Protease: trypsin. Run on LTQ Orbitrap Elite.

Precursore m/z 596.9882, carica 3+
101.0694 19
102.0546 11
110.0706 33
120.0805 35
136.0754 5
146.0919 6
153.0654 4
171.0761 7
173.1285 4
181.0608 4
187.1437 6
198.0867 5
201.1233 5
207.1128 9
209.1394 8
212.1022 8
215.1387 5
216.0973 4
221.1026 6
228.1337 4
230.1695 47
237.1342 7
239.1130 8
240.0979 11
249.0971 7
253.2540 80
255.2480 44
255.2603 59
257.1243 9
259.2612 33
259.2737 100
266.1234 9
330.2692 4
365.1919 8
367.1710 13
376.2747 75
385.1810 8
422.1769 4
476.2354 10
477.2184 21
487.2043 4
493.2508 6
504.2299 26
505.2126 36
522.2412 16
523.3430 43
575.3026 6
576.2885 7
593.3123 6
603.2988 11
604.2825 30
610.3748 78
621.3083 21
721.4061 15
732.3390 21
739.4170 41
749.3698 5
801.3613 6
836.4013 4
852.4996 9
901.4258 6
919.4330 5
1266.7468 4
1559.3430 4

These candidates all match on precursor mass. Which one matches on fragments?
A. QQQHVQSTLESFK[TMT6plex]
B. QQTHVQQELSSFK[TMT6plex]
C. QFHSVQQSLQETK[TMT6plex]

Which one? A, QQQHVQSTLESFK[TMT6plex]. Series b and y, matched ions: 11 for A, 4 for B and 1 for C.

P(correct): 0.99
Interpreted peaks:
a1: 101.07
E immonium: 102.05
H immonium: 110.07
F immonium: 120.08
int TL-CO: 187.14
int QS-H2O: 198.09
int HV-CO: 209.14
int TL: 215.14
int QS: 216.10
int VQ: 228.13
intact tag: 230.17
int HV: 237.13
b2-H2O: 239.11
b2-NH3: 240.10
b2: 257.12
int QH: 266.12
int QHV: 365.19
b3-H2O: 367.17
y1: 376.27
b3: 385.18
int QQHV: 493.25
b4-H2O: 504.23
b4-NH3: 505.21
b4: 522.24
y2: 523.34
a5: 593.31
b5-H2O: 603.30
b5-NH3: 604.28
y3: 610.37
b5: 621.31
y4-H2O: 721.41
b6-NH3: 732.34
y4: 739.42
b6: 749.37
b7: 836.40
y5: 852.50
b8-H2O: 919.43